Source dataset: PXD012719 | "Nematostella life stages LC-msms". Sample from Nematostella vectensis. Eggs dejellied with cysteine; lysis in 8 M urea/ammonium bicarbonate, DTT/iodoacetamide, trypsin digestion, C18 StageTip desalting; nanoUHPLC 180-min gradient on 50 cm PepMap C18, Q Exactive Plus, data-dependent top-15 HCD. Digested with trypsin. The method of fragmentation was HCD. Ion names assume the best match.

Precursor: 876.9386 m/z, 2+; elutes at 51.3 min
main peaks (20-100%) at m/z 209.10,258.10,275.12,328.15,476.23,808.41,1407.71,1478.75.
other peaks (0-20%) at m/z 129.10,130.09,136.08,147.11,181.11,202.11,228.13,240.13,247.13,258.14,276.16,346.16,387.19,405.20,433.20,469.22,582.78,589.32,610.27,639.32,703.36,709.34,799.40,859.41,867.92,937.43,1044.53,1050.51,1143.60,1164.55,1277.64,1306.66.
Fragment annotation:
| m/z | ion |
|---|---|
| 147.11 | y1+ +K |
| 276.16 | y2+ +E |
| 405.20 | y3+ +E |
| 476.23 | y4+ +A |
| 589.32 | y5+ +I |
| 703.36 | y6+ +N |
| 1044.53 | y9+ +NNL |
| 1143.60 | y10+ +V |
| 1306.66 | y11+ +Y |
| 1407.71 | y12+ +T |
| 1478.75 | y13+ +A |
| 808.41 | y14++ +H |
| 275.12 | b2+ +HH |
| 346.16 | b3+ +A |
| 610.27 | b5+ +TY |
| 709.34 | b6+ +V |
| 937.43 | b8+ +NN |
| 469.22 | b8++ |
| 1050.51 | b9+ +L |
| 1164.55 | b10+ +N |
| 582.78 | b10++ |
| 1277.64 | b11+ +I |
| 639.32 | b11++ |
| 129.10 | y1-H2O+ |
| 130.09 | y1-NH3+ |
| 258.14 | y2-H2O+ |
| 387.19 | y3-H2O+ |
| 328.15 | b3-H2O+ |
| 247.13 | a2+ |
| 867.92 | precursor-H2O++ |
| 181.11 | int HA-CO |
| 209.10 | int HA |
| 228.13 | int NL |
| 136.08 | imm. Y |
Assignment: HHATYVNNLNIAEEK, 0.99
PTMs: none | Formula: C76H117N23O25 | Theoretical neutral mass: 1751.8591 Da | Mass error: +2.0 ppm | Bonds covered: 13 of 14 | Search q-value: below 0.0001 | Source protein: Superoxide dismutase (NEMVEDRAFT_v1g236349, A7RHP7) | Position in protein: 53-67